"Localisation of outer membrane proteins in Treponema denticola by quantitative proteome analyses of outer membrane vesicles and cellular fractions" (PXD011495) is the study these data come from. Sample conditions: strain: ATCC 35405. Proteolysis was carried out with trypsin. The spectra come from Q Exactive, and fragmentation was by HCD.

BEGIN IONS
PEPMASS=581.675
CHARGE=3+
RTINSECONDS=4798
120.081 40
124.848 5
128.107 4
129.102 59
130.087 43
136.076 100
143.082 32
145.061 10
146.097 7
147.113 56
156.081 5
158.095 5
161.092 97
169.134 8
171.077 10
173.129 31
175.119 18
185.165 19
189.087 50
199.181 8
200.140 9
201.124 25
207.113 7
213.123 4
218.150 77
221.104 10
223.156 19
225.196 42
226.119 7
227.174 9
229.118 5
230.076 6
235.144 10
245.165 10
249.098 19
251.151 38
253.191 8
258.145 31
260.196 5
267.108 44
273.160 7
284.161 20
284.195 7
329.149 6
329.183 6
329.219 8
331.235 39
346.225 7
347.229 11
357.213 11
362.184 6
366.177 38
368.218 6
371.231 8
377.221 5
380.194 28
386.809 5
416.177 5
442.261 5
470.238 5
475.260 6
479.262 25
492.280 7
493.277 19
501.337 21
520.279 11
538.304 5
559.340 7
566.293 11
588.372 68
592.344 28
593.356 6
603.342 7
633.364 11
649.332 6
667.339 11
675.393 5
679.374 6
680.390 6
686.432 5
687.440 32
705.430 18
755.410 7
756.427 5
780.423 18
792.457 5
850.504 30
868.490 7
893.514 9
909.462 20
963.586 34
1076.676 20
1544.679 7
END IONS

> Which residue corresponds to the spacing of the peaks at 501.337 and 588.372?
The separation is 87.035, consistent with serine (S) at residue mass 87.032.

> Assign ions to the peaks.
mz,ion
147.113,y1 +K
218.150,y2 +A
331.235,y3 +I
501.337,y5 +GL
588.372,y6 +S
687.440,y7 +V
850.504,y8 +Y
963.586,y9 +L
1076.676,y10 +L
189.087,b2 +TS
667.339,b6
780.423,b7 +L
893.514,b8 +L
129.102,y1-H2O
130.087,y1-NH3
200.140,y2-H2O
201.124,y2-NH3
171.077,b2-H2O
284.161,b3-H2O
649.332,b6-H2O
161.092,a2
145.061,SG internal
199.181,LL-CO internal
223.156,HL-CO internal
227.174,LL internal
229.118,VE internal
249.098,EH-H2O internal
251.151,HL internal
258.145,SGL internal
267.108,EH internal
284.195,GLI internal
357.213,VSGL internal
362.184,EHL-H2O internal
366.177,VEH internal
371.231,SGLI internal
380.194,EHL internal
479.262,LVEH internal
493.277,EHLL internal
136.076,immonium Y

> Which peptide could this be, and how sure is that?
TSLVEHLLYVSGLIAK (99%)